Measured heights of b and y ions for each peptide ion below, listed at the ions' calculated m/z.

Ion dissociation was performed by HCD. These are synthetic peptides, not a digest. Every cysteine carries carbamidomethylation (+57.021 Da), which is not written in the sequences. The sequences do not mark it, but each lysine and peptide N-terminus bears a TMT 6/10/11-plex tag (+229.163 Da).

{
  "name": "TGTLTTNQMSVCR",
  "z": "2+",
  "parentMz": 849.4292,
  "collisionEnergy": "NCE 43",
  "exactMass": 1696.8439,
  "mz": [175.1190,331.2179,335.1496,388.2393,434.2180,489.2870,521.2501,602.3711,652.2905,703.4188,780.3491,804.4664,918.5094,995.4397,1046.5680,1096.4874,1209.5714,1367.6406],
  "intensity": [100,50,27,38,21,95,24,62,18,61,14,29,33,18,22,18,13,19],
  "annotation": ["y1","b1","y2","b2","y3","b3","y4","b4","y5","b5","y6","b6","b7","y8","b8","y9","y10","y12"]
}

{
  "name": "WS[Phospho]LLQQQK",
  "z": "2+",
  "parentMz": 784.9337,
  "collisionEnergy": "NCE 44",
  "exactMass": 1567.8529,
  "mz": [376.2757,416.2495,504.3343,632.3929,760.4515,873.5355,986.6196],
  "intensity": [100,47,29,30,23,17,8],
  "annotation": ["y1","b1","y2","y3","y4","y5","y6"]
}

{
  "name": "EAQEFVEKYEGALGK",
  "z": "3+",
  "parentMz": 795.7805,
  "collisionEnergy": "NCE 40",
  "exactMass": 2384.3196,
  "mz": [359.2128,376.2757,430.2499,433.2972,546.3813,558.3085,617.4184,662.4055,674.4398,687.3511,710.3978,726.9268,776.4610,791.9295,803.4824,834.4195,849.9952,856.4508,884.9615,914.5165,920.4801,933.4879,966.5458,977.0221,978.5458,1005.5328,1014.0643,1062.5305,1323.8037,1419.7885,1452.8462,1551.9147,1582.8517,1698.9830,1711.8943,1768.9158],
  "intensity": [100,41,55,82,45,55,21,21,76,93,34,13,9,14,41,72,14,20,23,9,20,43,48,6,7,5,14,42,7,2,7,3,2,1,1,2],
  "annotation": ["b1","y1","b2","y2","y3","b3","y4","y8²⁺","y5","b4","b8²⁺","y9²⁺","y10²⁺","b9²⁺","y6","b5","y11²⁺","b10²⁺","b11²⁺","y12²⁺","b12²⁺","b6","y7","b13²⁺","y13²⁺","b14²⁺","y14²⁺","b7","y8","b8","y9","y10","b9","y11","b10","b11"]
}

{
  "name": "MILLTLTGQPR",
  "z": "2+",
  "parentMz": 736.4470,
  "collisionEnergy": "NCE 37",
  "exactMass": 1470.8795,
  "mz": [175.1190,272.1717,361.2107,400.2303,457.2518,474.2948,558.2994,587.3788,671.3835,700.4629,772.4312,801.5106,885.5153,914.5946,998.5993,1015.6423,1111.6833,1200.7223,1297.7751],
  "intensity": [8,27,100,4,12,74,14,67,17,45,44,44,48,16,65,11,58,8,6],
  "annotation": ["y1","y2","b1","y3","y4","b2","y5","b3","y6","b4","y7","b5","y8","b6","y9","b7","y10","b9","b10"]
}

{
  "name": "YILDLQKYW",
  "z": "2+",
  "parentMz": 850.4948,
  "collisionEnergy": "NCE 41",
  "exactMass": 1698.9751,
  "mz": [393.2336,506.3176,619.4017,666.9182,725.4184,734.4286,847.5127,853.4769,966.5610,975.5712,1081.5880,1307.7561],
  "intensity": [82,39,20,11,21,100,17,11,20,18,13,5],
  "annotation": ["b1","b2","b3","b7²⁺","y3","b4","b5","y4","y5","b6","y6","y8"]
}